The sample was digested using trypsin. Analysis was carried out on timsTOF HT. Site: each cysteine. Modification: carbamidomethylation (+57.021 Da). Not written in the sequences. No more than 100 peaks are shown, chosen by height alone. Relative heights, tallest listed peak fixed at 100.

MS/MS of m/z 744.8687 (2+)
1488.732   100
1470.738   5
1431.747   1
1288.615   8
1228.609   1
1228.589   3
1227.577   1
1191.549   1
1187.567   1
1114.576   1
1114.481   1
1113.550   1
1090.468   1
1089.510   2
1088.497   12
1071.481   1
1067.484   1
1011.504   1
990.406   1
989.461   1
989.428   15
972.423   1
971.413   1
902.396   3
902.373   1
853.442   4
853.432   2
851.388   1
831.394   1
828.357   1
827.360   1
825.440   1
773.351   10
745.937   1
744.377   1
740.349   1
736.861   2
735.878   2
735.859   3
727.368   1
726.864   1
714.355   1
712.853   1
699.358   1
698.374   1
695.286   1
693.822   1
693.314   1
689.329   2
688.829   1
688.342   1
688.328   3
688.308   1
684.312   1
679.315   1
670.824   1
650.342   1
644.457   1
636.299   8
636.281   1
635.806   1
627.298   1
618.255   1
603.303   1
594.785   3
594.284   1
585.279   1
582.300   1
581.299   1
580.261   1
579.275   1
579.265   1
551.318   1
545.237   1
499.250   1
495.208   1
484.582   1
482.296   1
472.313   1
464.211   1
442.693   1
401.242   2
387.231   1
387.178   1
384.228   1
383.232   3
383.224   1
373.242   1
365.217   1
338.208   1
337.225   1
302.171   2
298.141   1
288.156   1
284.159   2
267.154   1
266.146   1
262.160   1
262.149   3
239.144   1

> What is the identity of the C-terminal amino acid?
Residue: arginine (R).

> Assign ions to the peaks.
ion	m/z
y2	262.15
b3-H2O	284.16
int STV	288.16
b3	302.17
a4	373.24
b4-H2O	383.23
y7++	387.18
b4	401.24
y8-H2O++	442.69
b5-H2O	482.30
y5	579.28
y11-H2O++	585.28
y11++	594.28
y12-H2O++	635.81
y6	636.30
y13-H2O++	679.32
y13++	688.33
y13++ isotope	688.83
y13++ 2nd isotope	689.33
b7-H2O	698.37
precursor-H2O++	735.86
y7	773.35
b8	853.44
y8	902.40
y9-H2O	971.41
y9-H2O isotope	972.42
y9	989.43
b10	1011.50
y10-NH3	1071.48
y10	1088.50
y11	1187.57
b12	1227.58
y12	1288.62
precursor	1488.73

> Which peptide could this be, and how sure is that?
1. LSTVVSEHGTTDSR 99%

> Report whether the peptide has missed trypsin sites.
None were missed.